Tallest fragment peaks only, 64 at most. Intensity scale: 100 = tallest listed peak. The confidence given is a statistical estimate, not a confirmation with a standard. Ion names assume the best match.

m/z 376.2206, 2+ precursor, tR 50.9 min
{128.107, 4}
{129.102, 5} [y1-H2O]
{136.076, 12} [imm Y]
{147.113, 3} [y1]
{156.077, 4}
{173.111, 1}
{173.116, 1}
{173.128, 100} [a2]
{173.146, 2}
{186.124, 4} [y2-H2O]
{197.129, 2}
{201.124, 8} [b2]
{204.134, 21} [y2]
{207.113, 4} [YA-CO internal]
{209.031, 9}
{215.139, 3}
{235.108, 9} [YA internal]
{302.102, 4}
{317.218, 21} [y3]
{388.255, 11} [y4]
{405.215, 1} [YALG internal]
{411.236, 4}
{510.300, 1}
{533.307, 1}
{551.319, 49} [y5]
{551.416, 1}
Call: SIYALGK
P(correct): 0.99
Runners-up: n/a
Modifications: none | Chemical formula: C35H58N8O10 | Calculated monoisotopic mass: 750.4276 Da | Precursor mass error: -1.3 ppm | Explained intensity: 87% | Bond coverage: 5 of 6 | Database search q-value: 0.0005 | From protein: Nitroreductase (BSQ49_00535, A0A3Q8CAT6) | Organism: Liquorilactobacillus hordei

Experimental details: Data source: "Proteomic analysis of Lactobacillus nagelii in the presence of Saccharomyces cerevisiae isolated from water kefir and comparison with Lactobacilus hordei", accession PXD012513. Sample details: organism: Liquorilactobacillus hordei; strain: TMW 1.1822; material: whole culture cells; treatment: none (single culture); time: 10 hour; medium: water kefir medium. The proteins had been digested by trypsin. Setup: Q Exactive HF, HCD.